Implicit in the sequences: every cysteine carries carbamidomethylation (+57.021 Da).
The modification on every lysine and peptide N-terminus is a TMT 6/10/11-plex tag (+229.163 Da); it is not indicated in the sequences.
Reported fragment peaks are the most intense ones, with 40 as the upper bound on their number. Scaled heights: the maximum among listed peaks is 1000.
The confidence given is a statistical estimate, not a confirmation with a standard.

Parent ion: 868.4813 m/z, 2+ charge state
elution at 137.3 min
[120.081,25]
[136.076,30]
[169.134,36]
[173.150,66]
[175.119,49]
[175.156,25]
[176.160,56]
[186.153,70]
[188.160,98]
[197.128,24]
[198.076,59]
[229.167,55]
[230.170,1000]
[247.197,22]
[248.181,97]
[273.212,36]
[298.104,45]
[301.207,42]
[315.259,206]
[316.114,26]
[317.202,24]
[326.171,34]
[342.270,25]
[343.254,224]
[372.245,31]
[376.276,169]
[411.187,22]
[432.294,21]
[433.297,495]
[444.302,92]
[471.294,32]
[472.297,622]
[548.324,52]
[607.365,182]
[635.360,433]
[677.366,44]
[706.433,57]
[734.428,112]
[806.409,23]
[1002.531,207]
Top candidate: IEYVPVEEDGK
ID confidence: 99%
Modified residues: only the fixed ones
Formula: C73[13C]8H128N14[15N]2O25
Calculated monoisotopic mass: 1734.9446 Da
Intensity explained: 81%
Backbone bonds with an ion: 9 of 10
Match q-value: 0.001
Ions assigned: whole tag 230.17, b2 472.30, y2 433.30, b3 635.36, b1 343.25, y7 1002.53, a1 315.26, a3 607.37, y1 376.28, b4 734.43, a2 444.30, a4 706.43, y3 548.32, y4 677.37, int VP-CO 169.13, int PVE 326.17, immonium Y 136.08, int VP 197.13, y5 806.41

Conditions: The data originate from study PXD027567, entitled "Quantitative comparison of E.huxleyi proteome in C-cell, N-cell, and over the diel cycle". Species sampled: Emiliania huxleyi. The peptides come from proteins digested with trypsin. Fragmentation was carried out by HCD, with Q Exactive HF as the instrument.